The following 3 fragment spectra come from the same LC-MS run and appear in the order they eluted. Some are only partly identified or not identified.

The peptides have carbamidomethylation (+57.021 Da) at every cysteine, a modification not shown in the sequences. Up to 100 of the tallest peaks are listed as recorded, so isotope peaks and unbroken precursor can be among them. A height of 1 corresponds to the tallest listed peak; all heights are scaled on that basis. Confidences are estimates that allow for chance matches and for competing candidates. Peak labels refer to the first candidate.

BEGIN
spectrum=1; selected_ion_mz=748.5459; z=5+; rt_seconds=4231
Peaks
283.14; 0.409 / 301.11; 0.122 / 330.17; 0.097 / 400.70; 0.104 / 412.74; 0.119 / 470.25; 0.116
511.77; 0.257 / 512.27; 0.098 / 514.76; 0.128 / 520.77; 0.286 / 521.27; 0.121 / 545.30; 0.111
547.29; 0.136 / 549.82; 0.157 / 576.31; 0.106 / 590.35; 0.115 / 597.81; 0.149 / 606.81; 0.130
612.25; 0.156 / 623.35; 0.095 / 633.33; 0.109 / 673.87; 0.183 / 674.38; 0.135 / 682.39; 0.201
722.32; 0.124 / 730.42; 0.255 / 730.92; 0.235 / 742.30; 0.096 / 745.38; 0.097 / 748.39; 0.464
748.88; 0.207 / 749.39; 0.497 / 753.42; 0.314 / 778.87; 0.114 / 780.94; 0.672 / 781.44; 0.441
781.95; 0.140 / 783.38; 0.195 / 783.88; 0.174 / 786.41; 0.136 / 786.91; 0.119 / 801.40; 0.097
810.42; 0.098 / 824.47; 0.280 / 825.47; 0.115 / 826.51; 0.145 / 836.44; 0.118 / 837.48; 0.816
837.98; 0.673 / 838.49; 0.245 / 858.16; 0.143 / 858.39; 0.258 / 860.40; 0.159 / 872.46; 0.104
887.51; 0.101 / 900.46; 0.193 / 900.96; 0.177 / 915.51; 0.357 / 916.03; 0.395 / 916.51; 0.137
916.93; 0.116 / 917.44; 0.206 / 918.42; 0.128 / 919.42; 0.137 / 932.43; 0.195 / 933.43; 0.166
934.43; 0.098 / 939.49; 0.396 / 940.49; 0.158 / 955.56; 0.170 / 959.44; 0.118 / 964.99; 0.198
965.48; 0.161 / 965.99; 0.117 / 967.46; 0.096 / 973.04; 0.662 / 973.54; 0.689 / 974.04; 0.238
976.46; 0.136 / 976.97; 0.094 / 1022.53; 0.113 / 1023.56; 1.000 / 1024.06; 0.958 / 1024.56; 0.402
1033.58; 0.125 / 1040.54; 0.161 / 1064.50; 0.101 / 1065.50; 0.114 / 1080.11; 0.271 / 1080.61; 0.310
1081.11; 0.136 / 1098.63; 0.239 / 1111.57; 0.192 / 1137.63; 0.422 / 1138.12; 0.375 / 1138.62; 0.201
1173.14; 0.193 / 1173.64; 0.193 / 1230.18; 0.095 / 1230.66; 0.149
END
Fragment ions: y6 (576.31), y8 2+ +SH (400.70), y10 2+ +LN[Deamidated] (514.76), y14 2+ (722.32), y15 2+ +I (778.87), y16 2+ +Y (860.40), y17 2+ +I (916.93), y26 3+ (967.46), y8-NH3 (783.38), a2 (283.14), y17 2+ 13C (917.44)
Shortlist:
1) YFNDADLHETADYTHIIYIGNEDLN[Deamidated]SHSAATAR | likely, 75%
2) YFNDADLHETADYTHIIYIGN[Deamidated]EDLNSHSAATAR | long shot, 5%
These differ only in where the modification sits.

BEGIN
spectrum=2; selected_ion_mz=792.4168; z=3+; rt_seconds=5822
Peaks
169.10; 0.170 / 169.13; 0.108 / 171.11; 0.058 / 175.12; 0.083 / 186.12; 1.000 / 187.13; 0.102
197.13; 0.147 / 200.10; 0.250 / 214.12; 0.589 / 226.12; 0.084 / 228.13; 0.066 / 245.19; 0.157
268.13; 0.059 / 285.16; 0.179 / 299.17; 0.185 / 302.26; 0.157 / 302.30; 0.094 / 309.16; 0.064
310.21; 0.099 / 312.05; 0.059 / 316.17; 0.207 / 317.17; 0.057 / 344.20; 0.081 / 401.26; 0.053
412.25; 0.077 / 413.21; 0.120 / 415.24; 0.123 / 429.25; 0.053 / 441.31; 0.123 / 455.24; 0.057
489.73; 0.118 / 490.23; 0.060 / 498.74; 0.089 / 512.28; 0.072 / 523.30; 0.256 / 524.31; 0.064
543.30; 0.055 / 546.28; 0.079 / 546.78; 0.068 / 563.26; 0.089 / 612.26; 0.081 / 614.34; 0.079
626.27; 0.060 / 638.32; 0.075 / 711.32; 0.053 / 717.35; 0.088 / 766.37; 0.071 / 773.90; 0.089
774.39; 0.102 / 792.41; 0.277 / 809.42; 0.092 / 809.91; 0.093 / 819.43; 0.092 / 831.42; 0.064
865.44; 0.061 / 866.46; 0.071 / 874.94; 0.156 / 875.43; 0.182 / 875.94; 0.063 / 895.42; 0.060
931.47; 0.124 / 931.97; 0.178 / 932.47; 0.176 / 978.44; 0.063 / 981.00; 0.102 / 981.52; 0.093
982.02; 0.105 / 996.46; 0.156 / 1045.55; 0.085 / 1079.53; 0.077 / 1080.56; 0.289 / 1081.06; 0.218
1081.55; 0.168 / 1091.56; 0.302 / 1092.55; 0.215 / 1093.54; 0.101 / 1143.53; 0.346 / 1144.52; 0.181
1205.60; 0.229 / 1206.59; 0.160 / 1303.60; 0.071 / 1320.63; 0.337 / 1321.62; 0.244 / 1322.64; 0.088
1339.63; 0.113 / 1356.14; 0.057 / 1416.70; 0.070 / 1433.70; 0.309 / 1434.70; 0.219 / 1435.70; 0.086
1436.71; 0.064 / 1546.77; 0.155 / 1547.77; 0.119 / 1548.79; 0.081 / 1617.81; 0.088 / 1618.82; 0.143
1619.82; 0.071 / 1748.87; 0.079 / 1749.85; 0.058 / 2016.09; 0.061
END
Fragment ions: y4 (523.30), y5 +D (638.32), y7 +NL (865.44), y9 +PE (1091.56), y9 2+ (546.28), y10 +N (1205.60), y11 +D (1320.63), y12 +I (1433.70), y12 2+ (717.35), y13 +I (1546.77), y13 2+ (773.90), y14 +A (1617.81), y14 2+ (809.42), y15 +M (1748.87), y15 2+ (874.94), y16 2+ +L (931.47), y17 2+ +V (981.00), y19 2+ +AQ (1080.56), b2 +NV (214.12), b3 +A (285.16), b4 +Q (413.21), b5 +V (512.28), y11-NH3 (1303.60), y12-NH3 (1416.70), b3-NH3 (268.13), a2 (186.12), internal VA (171.11), internal AQ (200.10), internal QV (228.13), internal VAQ (299.17), internal LMA (316.17), internal VLM (344.20), internal AQVL (412.25), internal VLMA (415.24), internal LMAI (429.25), a2 13C (187.13), internal LMA 13C (317.17), y4 13C (524.31), y9 2+ 13C (546.78), y14 2+ 13C (809.91), y15 2+ 13C (875.43), y15 2+ 13C2 (875.94), y16 2+ 13C (931.97), y16 2+ 13C2 (932.47), y19 2+ 13C (1081.06), y11 13C (1321.62), y12 13C (1434.70), y12 13C2 (1435.70), y12 13C3 (1436.71), y13 13C (1547.77), y14 13C (1618.82), y14 13C2 (1619.82), y15 13C (1749.85)
Shortlist:
1) NVAQVLMAIIDNPENLDYRGK at M+2 | near certain, 99%
Molecular formula: C103H169N29O33S
Matched intensity: 62%
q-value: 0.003
Residues whose order the peaks leave open: N1-V2, P13-E14, N15-L16, Y18-K21

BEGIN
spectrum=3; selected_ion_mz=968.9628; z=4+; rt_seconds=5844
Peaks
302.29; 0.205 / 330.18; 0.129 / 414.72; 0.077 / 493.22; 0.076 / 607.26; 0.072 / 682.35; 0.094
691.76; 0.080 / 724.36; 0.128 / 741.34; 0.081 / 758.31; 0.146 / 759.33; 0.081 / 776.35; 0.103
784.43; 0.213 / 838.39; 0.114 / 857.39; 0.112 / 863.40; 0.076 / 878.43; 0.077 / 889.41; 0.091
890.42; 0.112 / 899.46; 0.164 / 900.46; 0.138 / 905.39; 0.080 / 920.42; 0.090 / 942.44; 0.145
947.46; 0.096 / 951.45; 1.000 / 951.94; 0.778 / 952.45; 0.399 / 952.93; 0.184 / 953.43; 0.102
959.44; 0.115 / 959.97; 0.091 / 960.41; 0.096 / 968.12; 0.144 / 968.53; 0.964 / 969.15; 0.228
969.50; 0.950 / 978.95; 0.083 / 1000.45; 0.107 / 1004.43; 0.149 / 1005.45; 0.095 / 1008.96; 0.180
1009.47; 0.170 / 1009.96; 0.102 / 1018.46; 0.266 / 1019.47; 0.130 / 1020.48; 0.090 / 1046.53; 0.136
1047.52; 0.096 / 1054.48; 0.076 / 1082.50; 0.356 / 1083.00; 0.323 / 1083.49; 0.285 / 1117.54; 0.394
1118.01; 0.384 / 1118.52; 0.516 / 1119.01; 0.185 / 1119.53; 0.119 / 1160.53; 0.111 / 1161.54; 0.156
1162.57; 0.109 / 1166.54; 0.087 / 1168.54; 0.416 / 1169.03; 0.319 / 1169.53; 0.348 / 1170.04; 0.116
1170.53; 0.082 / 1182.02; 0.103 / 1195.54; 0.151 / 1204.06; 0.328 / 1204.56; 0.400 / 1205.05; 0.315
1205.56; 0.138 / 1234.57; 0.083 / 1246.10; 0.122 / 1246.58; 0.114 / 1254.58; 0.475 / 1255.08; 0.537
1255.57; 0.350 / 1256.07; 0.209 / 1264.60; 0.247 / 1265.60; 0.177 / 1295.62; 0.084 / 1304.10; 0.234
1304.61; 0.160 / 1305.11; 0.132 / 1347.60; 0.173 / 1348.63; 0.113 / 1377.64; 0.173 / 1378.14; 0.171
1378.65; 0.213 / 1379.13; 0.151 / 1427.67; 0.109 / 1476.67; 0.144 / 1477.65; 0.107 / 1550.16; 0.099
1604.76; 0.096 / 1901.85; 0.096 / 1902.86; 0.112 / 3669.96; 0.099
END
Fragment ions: y7 (784.43), y8 +D (899.46), y9 +F (1046.53), y10 +D (1161.54), y12 +AD (1347.60), y13 +E (1476.67), y14 +K (1604.76), y15 2+ +A (838.39), y17 +PE (1901.85), y17 2+ (951.45), y18 2+ +D (1008.96), y19 2+ +F (1082.50), y20 2+ +A (1118.01), y21 2+ +T (1168.54), y22 2+ +A (1204.06), y23 2+ +T (1254.58), y24 2+ +V (1304.10), y25 2+ +F (1377.64), b8 (889.41), b9 +E (1018.46), b10 +V (1117.54), b11 +F (1264.60), y17-H2O 2+ (942.44), y22-NH3 2+ (1195.54), y24-NH3 2+ (1295.62), b9-H2O (1000.45), b11-H2O (1246.58), b8 13C (890.42), y8 13C (900.46), y17 2+ 13C (951.94), y17 2+ 13C2 (952.45), y18 2+ 13C (1009.47), b9 13C (1019.47), y9 13C (1047.52), y19 2+ 13C (1083.00), y20 2+ 13C (1118.52), y20 2+ 13C2 (1119.01), y21 2+ 13C (1169.03), y21 2+ 13C2 (1169.53), y21 2+ 13C3 (1170.04), y22 2+ 13C (1204.56), y23 2+ 13C (1255.08), y23 2+ 13C2 (1255.57), y23 2+ 13C3 (1256.07), b11 13C (1265.60), y24 2+ 13C (1304.61), y24 2+ 13C2 (1305.11), y25 2+ 13C (1378.14), y25 2+ 13C2 (1378.65), y17 13C (1902.86)
Shortlist:
1) FLVGDEIDEVFVTATAFDPEAKEADDFDTANTHLK at M+2 | near certain, 98%
Molecular formula: C173H256N40O61
Matched intensity: 63%
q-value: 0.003
Residues whose order the peaks leave open: F1-D8, P19-E20, A24-D25, T29-K35

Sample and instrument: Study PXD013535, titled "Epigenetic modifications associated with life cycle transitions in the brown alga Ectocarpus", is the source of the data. The specimen is from Ectocarpus siliculosus. Proteolysis: trypsin. Data were collected with HCD fragmentation on Q Exactive HF-X.